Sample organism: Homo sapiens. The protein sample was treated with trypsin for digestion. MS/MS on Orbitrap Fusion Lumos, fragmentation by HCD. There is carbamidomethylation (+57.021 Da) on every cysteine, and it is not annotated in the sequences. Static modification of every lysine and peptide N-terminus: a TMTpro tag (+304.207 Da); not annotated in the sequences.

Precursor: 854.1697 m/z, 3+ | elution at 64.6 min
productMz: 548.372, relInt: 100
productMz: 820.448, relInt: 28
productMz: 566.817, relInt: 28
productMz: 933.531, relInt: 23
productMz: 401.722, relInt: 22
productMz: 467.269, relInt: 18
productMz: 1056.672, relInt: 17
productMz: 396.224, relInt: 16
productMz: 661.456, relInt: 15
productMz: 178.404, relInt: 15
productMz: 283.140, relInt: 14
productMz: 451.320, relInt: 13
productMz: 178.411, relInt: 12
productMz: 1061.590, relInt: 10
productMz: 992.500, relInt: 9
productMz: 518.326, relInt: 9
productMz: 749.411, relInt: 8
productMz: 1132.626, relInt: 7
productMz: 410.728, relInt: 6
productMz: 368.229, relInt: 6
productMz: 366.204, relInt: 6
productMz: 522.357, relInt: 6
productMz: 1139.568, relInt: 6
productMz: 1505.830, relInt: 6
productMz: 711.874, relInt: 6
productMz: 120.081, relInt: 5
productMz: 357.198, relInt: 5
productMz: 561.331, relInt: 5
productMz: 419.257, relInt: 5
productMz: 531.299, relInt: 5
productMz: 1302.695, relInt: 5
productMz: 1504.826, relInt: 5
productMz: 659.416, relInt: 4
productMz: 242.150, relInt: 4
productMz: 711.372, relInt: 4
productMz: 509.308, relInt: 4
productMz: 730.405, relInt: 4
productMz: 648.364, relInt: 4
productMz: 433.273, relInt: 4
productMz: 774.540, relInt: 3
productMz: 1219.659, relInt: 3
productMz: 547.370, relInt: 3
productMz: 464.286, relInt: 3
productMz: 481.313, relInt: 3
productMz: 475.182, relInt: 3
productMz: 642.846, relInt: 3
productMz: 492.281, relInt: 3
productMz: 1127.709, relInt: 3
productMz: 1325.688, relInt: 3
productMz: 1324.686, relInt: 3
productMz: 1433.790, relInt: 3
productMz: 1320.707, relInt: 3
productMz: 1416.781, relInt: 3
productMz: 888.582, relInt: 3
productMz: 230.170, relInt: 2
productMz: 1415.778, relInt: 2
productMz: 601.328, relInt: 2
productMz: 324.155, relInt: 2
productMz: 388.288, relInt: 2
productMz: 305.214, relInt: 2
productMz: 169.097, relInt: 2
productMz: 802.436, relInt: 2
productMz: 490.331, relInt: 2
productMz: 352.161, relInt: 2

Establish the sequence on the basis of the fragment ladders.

A precursor at m/z 854.1697 with charge 3+ means a neutral mass of 2559.487 Da.

y series, C-terminal end first, starting from the mass of water plus a proton (19.018):
y1 451.320: +432.302 = K(+304.21)
y2 548.372: +97.052 = P
y3 661.456: +113.084 = L/I
y4 774.540: +113.084 = L/I
y5 888.582: +114.042 = N
y7 1056.672: +168.090 = a gap consistent with A + P
y8 1127.709: +71.037 = A
Going from the last y ion to the whole peptide (MH+): 1432.79 = unidentified residues

b series, reading in from the N-terminus, initial value a proton (1.007):
b1 433.273: +432.266 = Q with the terminal +304.21
b2 561.331: +128.058 = Q
b3 648.364: +87.033 = S
b4 749.411: +101.047 = T
b5 820.448: +71.037 = A
b6 933.531: +113.083 = L/I
b7 1061.590: +128.059 = Q
b8 1132.626: +71.036 = A
b9 1219.659: +87.033 = S
b10 1320.707: +101.048 = T
b11 1433.790: +113.083 = L/I
b12 1504.826: +71.036 = A

Reading, N- to C-terminus: QQSTALQASTLA[gap 168.090]NLLPK (unresolved stretches are given as masses). I and L are not distinguished.

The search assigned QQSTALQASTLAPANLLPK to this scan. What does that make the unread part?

168.090: PA, 168.090 by calculation
Total: 2559.488 Da calculated, 2559.487 Da from the precursor.

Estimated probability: 99%
Explained peaks: 548.37 -> y2, 820.45 -> b5, 933.53 -> b6, 1056.67 -> y7, 396.22 -> int(PANL), 661.46 -> y3, 283.14 -> int(PAN), 451.32 -> y1, 1061.59 -> b7, 749.41 -> b4, 1132.63 -> b8, 1505.83 -> b12 13C, 561.33 -> b2, 1302.70 -> b10-18, 1504.83 -> b12, 242.15 -> int(LQ), 509.31 -> int(PANLL), 648.36 -> b3, 433.27 -> b1, 774.54 -> y4, 1219.66 -> b9, 1127.71 -> y8, 1433.79 -> b11, 1320.71 -> b10, 1416.78 -> b11-18 13C, 888.58 -> y5, 1415.78 -> b11-18, 305.21 -> intact tag, 169.10 -> int(AP), 802.44 -> b5-18